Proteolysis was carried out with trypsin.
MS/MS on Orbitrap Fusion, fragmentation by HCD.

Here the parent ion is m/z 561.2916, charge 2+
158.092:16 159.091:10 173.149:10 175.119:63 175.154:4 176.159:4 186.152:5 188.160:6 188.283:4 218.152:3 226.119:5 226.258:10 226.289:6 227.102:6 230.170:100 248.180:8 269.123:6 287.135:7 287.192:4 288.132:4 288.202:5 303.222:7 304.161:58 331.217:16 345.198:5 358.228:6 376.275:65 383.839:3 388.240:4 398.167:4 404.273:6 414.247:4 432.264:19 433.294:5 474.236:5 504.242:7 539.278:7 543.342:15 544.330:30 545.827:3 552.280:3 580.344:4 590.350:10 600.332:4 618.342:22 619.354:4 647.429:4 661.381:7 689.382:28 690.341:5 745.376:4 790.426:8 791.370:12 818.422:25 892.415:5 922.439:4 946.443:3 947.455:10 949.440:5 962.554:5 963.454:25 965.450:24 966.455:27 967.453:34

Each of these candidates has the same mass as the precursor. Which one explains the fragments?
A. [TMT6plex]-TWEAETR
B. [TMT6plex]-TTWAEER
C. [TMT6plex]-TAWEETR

B
Counting the matched b and y ions gives 4 for A, 10 for B and 4 for C.

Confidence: very high
Peak labels: 175.119: y1 +R; 304.161: y2 +E; 504.242: y4 +AE; 791.370: y6 +TW; 331.217: b1 +[TMT6plex]-T; 432.264: b2 +T; 618.342: b3 +W; 689.382: b4 +A; 818.422: b5 +E; 947.455: b6 +E; 158.092: y1-NH3; 287.135: y2-NH3; 600.332: b3-H2O; 303.222: a1; 404.273: a2; 590.350: a3; 661.381: a4; 790.426: a5; 552.280: p-H2O 2+; 159.091: immonium W; 230.170: whole tag